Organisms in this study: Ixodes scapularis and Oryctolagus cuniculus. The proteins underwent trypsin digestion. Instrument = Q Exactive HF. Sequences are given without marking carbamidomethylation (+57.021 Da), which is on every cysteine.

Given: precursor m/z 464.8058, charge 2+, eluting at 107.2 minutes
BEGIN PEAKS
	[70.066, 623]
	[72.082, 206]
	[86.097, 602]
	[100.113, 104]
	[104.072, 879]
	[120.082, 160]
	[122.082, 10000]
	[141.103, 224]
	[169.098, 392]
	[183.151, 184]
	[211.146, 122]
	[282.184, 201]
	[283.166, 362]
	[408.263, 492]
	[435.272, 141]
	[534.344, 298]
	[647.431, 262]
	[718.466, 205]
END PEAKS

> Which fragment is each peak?
y3 +LFR: 435.272
y4 +V: 534.344
y5 +I: 647.431
y6 +A: 718.466
y7²⁺ +P: 408.263
b2 +LP: 211.146
b3 +A: 282.184
a2: 183.151
Imm-P: 70.066
Imm-V: 72.082
Imm-L/I: 86.097
Imm-F: 120.082

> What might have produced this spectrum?
LPAIVLFR (confidence 99%)